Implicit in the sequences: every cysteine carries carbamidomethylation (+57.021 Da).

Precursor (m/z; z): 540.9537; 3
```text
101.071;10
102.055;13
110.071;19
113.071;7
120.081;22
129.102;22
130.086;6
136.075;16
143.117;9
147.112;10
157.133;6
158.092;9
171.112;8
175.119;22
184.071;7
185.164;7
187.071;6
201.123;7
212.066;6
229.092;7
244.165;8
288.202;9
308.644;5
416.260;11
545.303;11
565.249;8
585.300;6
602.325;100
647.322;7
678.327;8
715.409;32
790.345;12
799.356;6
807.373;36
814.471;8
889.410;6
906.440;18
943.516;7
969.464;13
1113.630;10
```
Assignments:
101.071: imm Q
102.055: imm E
110.071: imm H
143.117: int(GI-CO)
158.092: y1-NH3
171.112: int(GI)
175.119: y1
187.071: int(GE)
212.066: b2-NH3
229.092: b2
288.202: y2
416.260: y3
545.303: y4
565.249: b6
585.300: y5-NH3
602.325: y5
678.327: b7
715.409: y6
790.345: b8-NH3
807.373: b8
814.471: y7
889.410: b9-NH3
906.440: b9
943.516: y8
1113.630: y10
Rank 1: NNAAHGIEVIGEQLR 0.99
Formula: C68H113N23O23
Calculated mass: 1619.8380 Da
Precursor error: +0.8 ppm
Intensity explained: 72%
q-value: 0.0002
Neutral mass: 1619.839 Da

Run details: Proteins were cut into peptides with trypsin. Instrument: Q Exactive (fragmentation by HCD).